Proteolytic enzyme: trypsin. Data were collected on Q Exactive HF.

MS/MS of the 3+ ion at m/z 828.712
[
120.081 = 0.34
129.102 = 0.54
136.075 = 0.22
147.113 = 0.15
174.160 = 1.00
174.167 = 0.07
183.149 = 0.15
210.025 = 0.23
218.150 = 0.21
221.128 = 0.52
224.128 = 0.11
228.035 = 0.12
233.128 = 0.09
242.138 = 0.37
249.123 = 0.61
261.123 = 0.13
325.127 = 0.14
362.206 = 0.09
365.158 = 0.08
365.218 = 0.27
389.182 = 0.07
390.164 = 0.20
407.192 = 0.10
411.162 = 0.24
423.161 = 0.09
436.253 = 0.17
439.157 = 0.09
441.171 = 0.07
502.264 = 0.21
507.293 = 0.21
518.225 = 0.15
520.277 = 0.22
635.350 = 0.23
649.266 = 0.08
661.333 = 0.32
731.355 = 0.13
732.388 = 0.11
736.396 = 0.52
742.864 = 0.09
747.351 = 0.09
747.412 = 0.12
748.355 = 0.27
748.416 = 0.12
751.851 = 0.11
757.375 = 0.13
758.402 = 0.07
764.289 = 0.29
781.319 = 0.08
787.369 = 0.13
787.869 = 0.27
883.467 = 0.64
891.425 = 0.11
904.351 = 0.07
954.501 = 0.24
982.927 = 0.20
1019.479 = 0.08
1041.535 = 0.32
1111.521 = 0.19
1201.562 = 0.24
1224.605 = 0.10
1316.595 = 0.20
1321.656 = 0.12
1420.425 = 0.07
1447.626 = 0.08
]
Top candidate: TFIGTPYEQMDC(cam)SAFTQAAFAK
Match probability: 0.99
Modified residues: carbamidomethylation on C12
Calculated monoisotopic mass: 2483.1137 Da
Intensity explained: 59%
Cleavages seen: 16 of 21
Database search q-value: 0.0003
Measured neutral mass: 2483.114 Da
Residues whose order the peaks leave open: T1-F2, G4-T5, P6-Q9
Fragment matches: imm. F (120.081), y1-H2O+ (129.102), imm. Y (136.075), y1+ (147.113), y2+ (218.150), a2+ (221.128), internal-PY-CO (233.128), b2+ (249.123), internal-PY (261.123), b3+ (362.206), y3+ (365.218), internal-PYE (390.164), internal-SAFT (407.192), y4+ (436.253), b5-H2O+ (502.264), y5+ (507.293), internal-PYEQ (518.225), b5+ (520.277), y6+ (635.350), internal-PYEQM (649.266), y7+ (736.396), internal-PYEQMD (764.289), y8+ (883.467), b8-H2O+ (891.425), y9+ (954.501), y17++ (982.927), b9-H2O+ (1019.479), y10+ (1041.535), y11+ (1201.562), y12+ (1316.595), y13+ (1447.626)